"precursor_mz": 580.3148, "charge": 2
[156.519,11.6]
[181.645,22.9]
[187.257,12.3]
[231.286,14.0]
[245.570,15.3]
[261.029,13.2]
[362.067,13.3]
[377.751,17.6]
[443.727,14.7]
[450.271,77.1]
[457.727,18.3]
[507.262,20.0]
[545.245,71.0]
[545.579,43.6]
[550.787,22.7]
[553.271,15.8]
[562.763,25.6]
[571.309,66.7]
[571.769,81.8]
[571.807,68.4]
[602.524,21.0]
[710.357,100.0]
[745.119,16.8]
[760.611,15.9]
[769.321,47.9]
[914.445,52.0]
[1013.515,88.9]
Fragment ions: 450.271 -> y4; 710.357 -> b6; 914.445 -> b8 +GF; 457.727 -> b8++; 1013.515 -> b9 +V; 507.262 -> b9++; 571.309 -> prec-H2O++; 571.807 -> prec-H2O++ isotope
Proposed peptides:
1. RPVNQDGFVK	90%
Modified residues: none
Elemental formula: C51H82N16O15
Precursor error: +0.4 ppm
Neutral mass: 1158.615 Da
Order not fixed by the main ion series: R1-D6, G7-F8

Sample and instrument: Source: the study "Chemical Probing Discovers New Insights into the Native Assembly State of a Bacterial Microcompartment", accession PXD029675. Source species: Salmonella enterica subsp. enterica serovar Typhimurium str. LT2. Sample details: strain: LT2; treatment: DSSO cross-linker. Protein digestion was performed with trypsin. The mass spectrometer used was Orbitrap Fusion Lumos, with CID as the fragmentation method.